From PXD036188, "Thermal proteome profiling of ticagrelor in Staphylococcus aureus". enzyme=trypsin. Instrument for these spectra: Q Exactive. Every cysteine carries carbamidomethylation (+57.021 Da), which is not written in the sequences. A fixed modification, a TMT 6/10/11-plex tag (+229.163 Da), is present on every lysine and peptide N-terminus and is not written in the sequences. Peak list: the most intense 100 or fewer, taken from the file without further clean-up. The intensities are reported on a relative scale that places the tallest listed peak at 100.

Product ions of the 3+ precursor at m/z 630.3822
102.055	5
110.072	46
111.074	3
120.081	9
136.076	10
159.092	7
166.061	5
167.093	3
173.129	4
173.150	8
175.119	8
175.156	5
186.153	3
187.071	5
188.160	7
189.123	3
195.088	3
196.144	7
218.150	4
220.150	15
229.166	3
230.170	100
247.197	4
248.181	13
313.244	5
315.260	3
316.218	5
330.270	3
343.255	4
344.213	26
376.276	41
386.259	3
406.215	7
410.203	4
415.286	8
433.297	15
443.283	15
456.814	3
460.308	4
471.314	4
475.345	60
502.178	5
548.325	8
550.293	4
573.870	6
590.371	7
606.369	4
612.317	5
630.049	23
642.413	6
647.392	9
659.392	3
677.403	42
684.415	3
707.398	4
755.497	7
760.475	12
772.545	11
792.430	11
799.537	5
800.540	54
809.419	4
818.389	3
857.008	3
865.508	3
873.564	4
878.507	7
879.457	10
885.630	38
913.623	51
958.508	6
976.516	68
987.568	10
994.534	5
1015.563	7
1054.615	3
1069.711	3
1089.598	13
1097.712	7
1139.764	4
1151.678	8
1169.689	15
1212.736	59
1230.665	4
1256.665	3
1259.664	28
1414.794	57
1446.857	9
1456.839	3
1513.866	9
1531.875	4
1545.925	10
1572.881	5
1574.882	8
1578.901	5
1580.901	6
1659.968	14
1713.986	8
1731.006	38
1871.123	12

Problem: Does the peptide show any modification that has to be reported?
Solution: No modification to report.

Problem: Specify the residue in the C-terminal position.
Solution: K (lysine).

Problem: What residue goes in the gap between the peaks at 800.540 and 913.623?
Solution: The match is leucine or isoleucine (L/I): gap 113.083, residue mass 113.084.

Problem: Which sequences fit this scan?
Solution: {"NVKLPSDSDVK": "99%"}

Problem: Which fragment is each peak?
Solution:
230.170	tag ion
316.218	a1
344.213	b1
376.276	y1
415.286	a2
443.283	b2
475.345	y2
502.178	internal PSDSD
590.371	y3
659.392	y4-H2O
677.403	y4
772.545	a3
792.430	y5
800.540	b3
879.457	y6
885.630	a4
913.623	b4
958.508	y7-H2O
976.516	y7
1069.711	a6
1089.598	y8
1097.712	b6
1212.736	b7
1414.794	b9
1446.857	y9
1513.866	b10
1545.925	y10

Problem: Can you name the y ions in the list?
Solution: y1, y2, y3, y4, y5, y6, y7, y8, y9 and y10.

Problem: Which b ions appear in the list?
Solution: b1, b2, b3, b4, b6, b7, b9 and b10.

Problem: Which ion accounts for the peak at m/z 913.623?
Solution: Ion: b4. m/z: 913.623. Corresponds to the first 4 residues (NVKL), charge 1+.